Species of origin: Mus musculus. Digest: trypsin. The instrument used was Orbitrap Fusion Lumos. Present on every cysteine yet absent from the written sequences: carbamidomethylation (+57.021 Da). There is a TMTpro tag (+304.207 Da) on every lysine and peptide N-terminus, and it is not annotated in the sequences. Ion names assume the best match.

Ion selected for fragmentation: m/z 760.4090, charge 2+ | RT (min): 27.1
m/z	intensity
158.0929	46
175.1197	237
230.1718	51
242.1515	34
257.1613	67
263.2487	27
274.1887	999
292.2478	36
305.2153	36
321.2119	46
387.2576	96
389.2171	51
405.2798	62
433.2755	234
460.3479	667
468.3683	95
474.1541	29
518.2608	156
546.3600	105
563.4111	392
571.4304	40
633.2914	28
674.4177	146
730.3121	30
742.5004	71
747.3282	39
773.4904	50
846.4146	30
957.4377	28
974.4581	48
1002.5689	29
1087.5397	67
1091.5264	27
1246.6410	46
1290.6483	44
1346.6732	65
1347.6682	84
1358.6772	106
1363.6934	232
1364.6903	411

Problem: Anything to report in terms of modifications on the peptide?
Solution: No modifications to list.

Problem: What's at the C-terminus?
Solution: Arginine, written R.

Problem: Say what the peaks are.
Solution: 175.1197 -> y1 +R, 274.1887 -> y2 +V, 389.2171 -> y3 +D, 518.2608 -> y4 +E, 633.2914 -> y5 +D, 747.3282 -> y6 +N, 974.4581 -> y8 +QV, 1087.5397 -> y9 +I, 433.2755 -> b1 +Q, 546.3600 -> b2 +I, 674.4177 -> b3 +Q, 773.4904 -> b4 +V, 1002.5689 -> b6 +ND, 1246.6410 -> b8 +ED, 158.0929 -> y1-NH3, 257.1613 -> y2-NH3, 730.3121 -> y6-NH3, 957.4377 -> y8-NH3, 405.2798 -> a1, 242.1515 -> IQ internal, 305.2153 -> intact tag

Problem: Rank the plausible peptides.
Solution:
  QIQVNDEDVR [confident, 99%]